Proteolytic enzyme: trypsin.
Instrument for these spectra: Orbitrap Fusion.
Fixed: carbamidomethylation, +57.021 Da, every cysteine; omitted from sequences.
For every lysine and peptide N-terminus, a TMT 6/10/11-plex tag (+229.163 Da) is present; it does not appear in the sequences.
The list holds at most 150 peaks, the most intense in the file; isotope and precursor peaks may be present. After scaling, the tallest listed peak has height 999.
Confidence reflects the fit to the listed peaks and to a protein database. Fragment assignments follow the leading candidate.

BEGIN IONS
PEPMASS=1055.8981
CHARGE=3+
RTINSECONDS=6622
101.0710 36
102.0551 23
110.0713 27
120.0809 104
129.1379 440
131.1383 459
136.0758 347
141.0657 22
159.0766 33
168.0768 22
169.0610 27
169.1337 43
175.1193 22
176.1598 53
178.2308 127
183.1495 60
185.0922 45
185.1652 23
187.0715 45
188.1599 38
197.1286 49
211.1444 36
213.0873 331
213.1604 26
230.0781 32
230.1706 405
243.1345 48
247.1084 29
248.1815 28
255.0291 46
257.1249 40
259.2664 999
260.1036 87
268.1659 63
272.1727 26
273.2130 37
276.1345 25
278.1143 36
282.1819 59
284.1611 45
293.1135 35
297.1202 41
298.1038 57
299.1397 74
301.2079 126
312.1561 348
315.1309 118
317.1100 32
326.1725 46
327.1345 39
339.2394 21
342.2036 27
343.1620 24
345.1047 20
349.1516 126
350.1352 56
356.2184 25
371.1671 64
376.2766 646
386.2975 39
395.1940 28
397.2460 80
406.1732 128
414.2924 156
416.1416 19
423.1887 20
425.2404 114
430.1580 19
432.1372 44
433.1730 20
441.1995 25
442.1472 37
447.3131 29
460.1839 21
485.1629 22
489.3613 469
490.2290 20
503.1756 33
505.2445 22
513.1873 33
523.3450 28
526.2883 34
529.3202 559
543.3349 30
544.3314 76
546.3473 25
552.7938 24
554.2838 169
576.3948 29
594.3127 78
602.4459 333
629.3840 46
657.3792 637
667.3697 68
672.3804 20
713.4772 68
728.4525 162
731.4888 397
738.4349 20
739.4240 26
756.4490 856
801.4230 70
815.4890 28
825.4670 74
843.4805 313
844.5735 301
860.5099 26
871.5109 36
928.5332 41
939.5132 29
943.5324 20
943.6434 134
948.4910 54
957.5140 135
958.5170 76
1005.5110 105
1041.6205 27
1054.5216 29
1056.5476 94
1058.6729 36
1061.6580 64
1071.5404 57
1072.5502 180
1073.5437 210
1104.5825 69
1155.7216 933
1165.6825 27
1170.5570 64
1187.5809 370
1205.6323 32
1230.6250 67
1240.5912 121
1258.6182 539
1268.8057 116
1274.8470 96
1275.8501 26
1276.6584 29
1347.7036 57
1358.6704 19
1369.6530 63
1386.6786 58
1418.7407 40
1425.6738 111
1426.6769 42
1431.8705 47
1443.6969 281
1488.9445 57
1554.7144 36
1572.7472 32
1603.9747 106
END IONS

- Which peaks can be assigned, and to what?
  y8 at 1155.72, b5 at 756.45, y1 at 376.28, b4 at 657.38, b3 at 529.32, y2 at 489.36, reporter at 131.14, reporter at 129.14, cleaved tag at 230.17, y4 at 731.49, internal PDV at 312.16, imm(Y) at 136.08, y3 at 602.45, internal PD at 213.09, b6 at 843.48, y5 at 844.57, b8 at 1072.55, internal PDVIE at 554.28, a5 at 728.45, b2 at 414.29, y6 at 943.64, b1 at 301.21, internal QGE at 315.13, y9 at 1268.81, internal LPDV at 425.24, b12-17 at 1425.67, internal YY-28 at 299.14, b6-18 at 825.47, internal PDVIEI at 667.37, y4-18 at 713.48, internal NAQG at 371.17, internal LP-28 at 183.15, internal GEY at 350.14, internal IE at 243.13, y10 at 1431.87, internal LPD at 326.17, a4 at 629.38, internal GE at 187.07, internal PD-28 at 185.09, b12-17 13C at 1426.68, internal QGE-18 at 297.12, internal AQG at 257.12, internal YY at 327.13, a2 at 386.30, a1 at 273.21, y7 at 1058.67, imm(Q) at 101.07, internal LP at 211.14, internal EY at 293.11, internal GE-28 at 159.08, internal SND at 317.11, internal ND at 230.08, y19(2+) at 1205.63, b7-18 at 939.51, a6 at 815.49, internal GE-18 at 169.06, internal VIE at 342.20, internal VI at 213.16, b5-17 at 739.42, internal IEI at 356.22, internal DQV at 343.16, imm(E) at 102.06, internal VI-28 at 185.17, b5-18 at 738.43

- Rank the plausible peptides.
  AIDQVSNDNAQGEYYLPDVIEILK - 0.99